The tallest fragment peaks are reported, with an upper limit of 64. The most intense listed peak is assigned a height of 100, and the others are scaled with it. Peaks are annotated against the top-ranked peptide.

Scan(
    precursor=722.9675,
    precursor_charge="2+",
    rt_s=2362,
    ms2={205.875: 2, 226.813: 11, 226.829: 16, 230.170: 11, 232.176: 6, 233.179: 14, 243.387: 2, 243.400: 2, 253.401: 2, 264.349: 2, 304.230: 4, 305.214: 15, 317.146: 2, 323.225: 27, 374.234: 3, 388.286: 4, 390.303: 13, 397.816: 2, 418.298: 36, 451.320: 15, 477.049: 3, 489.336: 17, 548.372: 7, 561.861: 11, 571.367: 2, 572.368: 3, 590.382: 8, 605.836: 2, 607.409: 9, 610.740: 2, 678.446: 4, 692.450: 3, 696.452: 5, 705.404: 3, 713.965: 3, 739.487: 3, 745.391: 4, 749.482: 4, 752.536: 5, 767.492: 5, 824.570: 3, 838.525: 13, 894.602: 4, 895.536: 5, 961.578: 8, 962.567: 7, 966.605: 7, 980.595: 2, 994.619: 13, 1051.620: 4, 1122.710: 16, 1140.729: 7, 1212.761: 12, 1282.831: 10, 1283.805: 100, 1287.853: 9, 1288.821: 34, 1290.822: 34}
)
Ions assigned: 451.320 y1+ +K(+304.21), 678.446 y3+ +AR, 749.482 y4+ +A, 696.452 b6+, 767.492 b7+ +A, 838.525 b8+ +A, 994.619 b9+ +R, 739.487 a7+, 713.965 precursor-H2O++, 305.214 intact tag
ID: (+42.01)-LTIAVRAARK(+304.21) [90%]
Mods: acetylation on the N-terminus and a TMTpro tag on K10; Chemical formula: C58[13C]7H118N18[15N]2O16; Theoretical neutral mass: 1443.9210 Da; Explained intensity: 14%; Neutral mass: 1443.920 Da; Order not fixed by the main ion series: L1-R6

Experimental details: Proteins were proteolysed with trypsin. Tandem mass spectra were obtained on Orbitrap Fusion Lumos.